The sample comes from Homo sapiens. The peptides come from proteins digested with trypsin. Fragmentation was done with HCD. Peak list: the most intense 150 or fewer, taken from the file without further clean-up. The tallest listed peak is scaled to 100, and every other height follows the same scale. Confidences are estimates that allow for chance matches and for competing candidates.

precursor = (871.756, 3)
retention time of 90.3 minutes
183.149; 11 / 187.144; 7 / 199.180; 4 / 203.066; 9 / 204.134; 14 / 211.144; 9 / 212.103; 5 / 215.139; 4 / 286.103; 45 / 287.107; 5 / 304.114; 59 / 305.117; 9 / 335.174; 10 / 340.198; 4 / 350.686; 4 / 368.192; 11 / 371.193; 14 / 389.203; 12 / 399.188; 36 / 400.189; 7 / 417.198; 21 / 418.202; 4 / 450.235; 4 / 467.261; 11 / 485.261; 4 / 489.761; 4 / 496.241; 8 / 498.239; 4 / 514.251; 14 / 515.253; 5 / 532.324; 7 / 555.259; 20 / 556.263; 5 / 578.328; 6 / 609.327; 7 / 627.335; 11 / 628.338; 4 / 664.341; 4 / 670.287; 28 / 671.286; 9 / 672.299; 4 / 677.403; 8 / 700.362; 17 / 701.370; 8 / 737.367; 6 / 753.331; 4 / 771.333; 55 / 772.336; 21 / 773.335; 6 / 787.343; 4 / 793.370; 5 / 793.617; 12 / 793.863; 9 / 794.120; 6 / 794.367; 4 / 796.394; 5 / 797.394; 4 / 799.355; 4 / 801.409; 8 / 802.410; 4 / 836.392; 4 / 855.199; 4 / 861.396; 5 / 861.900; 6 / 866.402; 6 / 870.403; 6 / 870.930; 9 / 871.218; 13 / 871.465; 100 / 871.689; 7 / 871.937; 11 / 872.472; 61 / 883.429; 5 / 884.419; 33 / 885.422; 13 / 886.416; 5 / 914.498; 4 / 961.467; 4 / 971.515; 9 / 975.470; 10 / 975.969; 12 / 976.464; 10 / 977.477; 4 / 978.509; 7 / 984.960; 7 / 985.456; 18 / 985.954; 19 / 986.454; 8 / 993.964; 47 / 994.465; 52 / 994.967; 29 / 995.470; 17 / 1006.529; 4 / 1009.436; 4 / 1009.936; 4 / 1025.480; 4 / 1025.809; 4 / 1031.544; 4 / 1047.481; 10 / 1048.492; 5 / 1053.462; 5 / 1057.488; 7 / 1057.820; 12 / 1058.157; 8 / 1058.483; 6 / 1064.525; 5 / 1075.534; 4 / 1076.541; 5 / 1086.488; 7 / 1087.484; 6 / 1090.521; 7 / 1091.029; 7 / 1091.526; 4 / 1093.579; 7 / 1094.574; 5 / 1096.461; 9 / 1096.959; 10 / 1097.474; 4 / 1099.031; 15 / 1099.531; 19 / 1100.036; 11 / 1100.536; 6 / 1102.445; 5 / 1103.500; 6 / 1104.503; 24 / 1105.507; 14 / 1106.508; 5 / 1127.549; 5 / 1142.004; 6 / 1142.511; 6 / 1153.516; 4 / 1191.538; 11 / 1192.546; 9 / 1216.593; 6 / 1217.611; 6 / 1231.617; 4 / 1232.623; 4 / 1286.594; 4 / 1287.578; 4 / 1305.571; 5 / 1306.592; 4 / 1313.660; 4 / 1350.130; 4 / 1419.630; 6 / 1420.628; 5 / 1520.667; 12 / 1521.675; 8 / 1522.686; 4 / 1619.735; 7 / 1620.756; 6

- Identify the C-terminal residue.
  Residue: lysine (K).

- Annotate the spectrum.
  204.134 (y2), 335.174 (y3), 498.239 (y4), 555.259 (y5), 670.287 (y6), 771.333 (y7), 884.419 (y8), 1047.481 (y9), 1104.503 (y10), 1191.538 (y11), 1305.571 (y12), 1419.630 (y13), 1520.667 (y14), 1619.735 (y15), 993.964 (y19++), 1099.031 (y21++), 203.066 (b2), 304.114 (b3), 417.198 (b4), 514.251 (b5), 627.335 (b6), 1093.579 (b11), 866.402 (y8-H2O), 1086.488 (y10-H2O), 1287.578 (y12-H2O), 984.960 (y19-H2O++), 985.456 (y19-NH3++), 1090.521 (y21-NH3++), 286.103 (b3-H2O), 399.188 (b4-H2O), 496.241 (b5-H2O), 609.327 (b6-H2O), 389.203 (a4), 183.149 (IP-CO internal), 187.144 (TI-CO internal), 211.144 (IP internal), 212.103 (PN internal), 215.139 (TI internal), 368.192 (PNGV internal), 467.261 (PNGVV internal), 578.328 (PIPNGV internal), 287.107 (b3-H2O isotope), 305.117 (b3 isotope), 400.189 (b4-H2O isotope), 418.202 (b4 isotope), 515.253 (b5 isotope), 556.263 (y5 isotope), 628.338 (b6 isotope), 671.286 (y6 isotope), 772.336 (y7 isotope), 773.335 (y7 2nd isotope), 885.422 (y8 isotope), 985.954 (y19-NH3++ isotope), 986.454 (y19-NH3++ 2nd isotope), 994.465 (y19++ isotope), 994.967 (y19++ 2nd isotope), 995.470 (y19++ 3rd isotope), 1048.492 (y9 isotope), 1087.484 (y10-H2O isotope), 1091.029 (y21-NH3++ isotope), 1091.526 (y21-NH3++ 2nd isotope), 1094.574 (b11 isotope), 1099.531 (y21++ isotope), 1100.036 (y21++ 2nd isotope), 1100.536 (y21++ 3rd isotope), 1105.507 (y10 isotope), 1106.508 (y10 2nd isotope), 1192.546 (y11 isotope), 1420.628 (y13 isotope), 1521.675 (y14 isotope), 1522.686 (y14 2nd isotope)

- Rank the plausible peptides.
  SDTIPIPNGVVTNNSGYITN[Deamidated]GYMGK (confidence 99%)

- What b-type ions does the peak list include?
  b2, b3, b4, b5, b6 and b11.

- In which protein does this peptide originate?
  FMR1-interacting protein NUFIP2 (NUFIP2, Q7Z417), residues 181 to 205.

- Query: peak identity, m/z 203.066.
  The ion at m/z 203.066 is b2, corresponding to the first 2 residues (SD), charge 1+.

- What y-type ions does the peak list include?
  y2, y3, y4, y5, y6, y7, y8, y9, y10, y11, y12, y13, y14, y15, y19 and y21.